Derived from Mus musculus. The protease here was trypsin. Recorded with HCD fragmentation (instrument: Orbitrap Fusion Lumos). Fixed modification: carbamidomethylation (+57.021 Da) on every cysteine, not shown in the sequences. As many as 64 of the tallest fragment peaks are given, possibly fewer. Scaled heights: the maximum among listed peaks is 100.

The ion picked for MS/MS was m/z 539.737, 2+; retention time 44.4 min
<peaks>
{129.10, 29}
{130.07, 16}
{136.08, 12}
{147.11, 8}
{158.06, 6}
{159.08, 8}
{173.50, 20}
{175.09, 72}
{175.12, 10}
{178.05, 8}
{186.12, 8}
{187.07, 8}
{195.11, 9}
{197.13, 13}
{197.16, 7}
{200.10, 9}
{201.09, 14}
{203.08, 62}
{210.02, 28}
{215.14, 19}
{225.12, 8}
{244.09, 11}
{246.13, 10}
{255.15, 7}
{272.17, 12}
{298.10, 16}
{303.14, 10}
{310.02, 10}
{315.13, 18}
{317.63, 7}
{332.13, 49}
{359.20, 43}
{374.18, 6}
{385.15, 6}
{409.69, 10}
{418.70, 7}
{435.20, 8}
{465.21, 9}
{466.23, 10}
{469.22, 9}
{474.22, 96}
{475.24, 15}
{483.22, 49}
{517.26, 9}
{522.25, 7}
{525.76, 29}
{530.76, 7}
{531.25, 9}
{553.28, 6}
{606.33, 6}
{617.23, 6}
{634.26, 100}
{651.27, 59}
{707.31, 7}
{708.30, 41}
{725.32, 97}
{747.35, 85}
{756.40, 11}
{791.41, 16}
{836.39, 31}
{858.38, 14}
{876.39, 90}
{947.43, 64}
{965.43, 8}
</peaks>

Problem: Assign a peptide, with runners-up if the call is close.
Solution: MAELCDSPR (prob. 99%)

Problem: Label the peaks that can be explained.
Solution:
175.09	a2
175.12	y1
201.09	int AE
203.08	b2
255.15	y2-NH3
272.17	y2
317.63	y5^2
332.13	b3
359.20	y3
374.18	y6^2
465.21	y8-H2O^2
474.22	y8^2
617.23	y5-NH3
634.26	y5
747.35	y6
858.38	y7-H2O
876.39	y7
947.43	y8

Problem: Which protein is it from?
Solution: Caspase-8 (Casp8, O89110), residues 207 to 215.